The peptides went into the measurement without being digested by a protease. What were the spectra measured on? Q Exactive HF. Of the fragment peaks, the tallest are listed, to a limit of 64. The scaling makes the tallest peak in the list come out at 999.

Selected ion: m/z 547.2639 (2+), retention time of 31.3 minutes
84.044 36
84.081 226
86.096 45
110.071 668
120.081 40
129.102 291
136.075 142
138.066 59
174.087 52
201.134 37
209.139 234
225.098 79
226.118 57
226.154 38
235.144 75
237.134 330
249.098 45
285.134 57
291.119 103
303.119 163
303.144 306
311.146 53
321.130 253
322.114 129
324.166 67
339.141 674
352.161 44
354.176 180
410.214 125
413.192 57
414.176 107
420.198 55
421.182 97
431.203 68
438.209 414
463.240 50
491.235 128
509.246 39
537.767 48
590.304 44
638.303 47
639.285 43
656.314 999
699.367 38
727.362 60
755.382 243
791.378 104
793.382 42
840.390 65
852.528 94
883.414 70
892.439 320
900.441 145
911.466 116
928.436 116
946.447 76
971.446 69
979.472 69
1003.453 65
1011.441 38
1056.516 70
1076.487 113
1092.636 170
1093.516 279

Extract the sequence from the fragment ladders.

The precursor ion (m/z 547.2639, charge 2+) has a neutral mass of 1092.513 Da.

Beginning at water plus a proton (19.018), read the y ions from the C-terminus:
y2 303.144: +284.126 = a mass that would fit F + H
y3 431.203: +128.059 = Q
y5 656.314: +225.111 = a mass that would fit P + Q
y6 755.382: +99.068 = V
y7 892.439: +137.057 = H
y8 979.472: +87.033 = S
How far from the last y ion to MH+? 114.05 = N

Reading the b ions from the N-terminus, with a proton (1.007) as the start:
b? 339.141: +338.134 = residues left unassigned
b? 438.209: +99.068 = V
b? 791.378: +353.169 = residues left unassigned
b? 928.436: +137.058 = H
Step from the last b ion to MH+ less water: 147.07 = F

From these steps alone: NSHV(225.111 Da)QHF.

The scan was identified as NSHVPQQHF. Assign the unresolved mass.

The gap of 225.111 is PQ, calculated 225.111.
Calculated mass 1092.510 Da; observed 1092.513 Da.

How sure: 99%
Peak identities: imm Q-NH3 84.044, imm H 110.071, imm F 120.081, a2 174.087, int HV-CO 209.139, int SH 225.098, int PQ 226.118, int HV 237.134, y2-H2O 285.134, y2 303.144, a3 311.146, b3-H2O 321.130, b3-NH3 322.114, int SHV 324.166, b3 339.141, int PQQ 354.176, a4 410.214, y3-H2O 413.192, y3-NH3 414.176, b4-H2O 420.198, b4-NH3 421.182, y3 431.203, b4 438.209, int PQQH 491.235, y5-NH3 639.285, y5 656.314, y6 755.382, b7 791.378, y7 892.439, a8 900.441, b8 928.436, y8 979.472, parent 1093.516